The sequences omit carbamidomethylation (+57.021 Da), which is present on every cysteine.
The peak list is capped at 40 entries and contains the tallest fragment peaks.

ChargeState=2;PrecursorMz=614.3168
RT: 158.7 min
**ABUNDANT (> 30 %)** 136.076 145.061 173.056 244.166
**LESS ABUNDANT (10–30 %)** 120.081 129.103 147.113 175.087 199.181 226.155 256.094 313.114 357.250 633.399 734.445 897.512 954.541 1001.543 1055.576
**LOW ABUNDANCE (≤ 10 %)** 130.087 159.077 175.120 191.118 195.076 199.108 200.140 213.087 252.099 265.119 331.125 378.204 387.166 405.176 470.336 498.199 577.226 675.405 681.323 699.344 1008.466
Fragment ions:
y1 +K 147.113
y2 +P 244.166
y3 +L 357.250
y4 +I 470.336
y5 +Y 633.399
y6 +T 734.445
y7 +Y 897.512
y8 +G 954.541
y9 +T 1055.576
b1 +[+43.0058]-E 173.056
b3 +TG 331.125
y1-H2O 129.103
y1-NH3 130.087
y2-H2O 226.155
b2-H2O 256.094
b3-H2O 313.114
b5-H2O 577.226
a1 145.061
internal-TG 159.077
internal-YT 265.119
internal-TYI 378.204
Y immonium 136.076
First choice: [+43.0058]-ETGYTYILPK (prob. 99%)
Error: +0.6 ppm; Matched intensity: 79%; Backbone bonds with an ion: 9 of 9; Species: Homo sapiens; Stretches of unproven order: none

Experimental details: The material is from Homo sapiens. The sample: strain: HEK293T; material: cells; method: Q Exactive, data-dependent MS/MS. Digest: trypsin. Fragmented using HCD.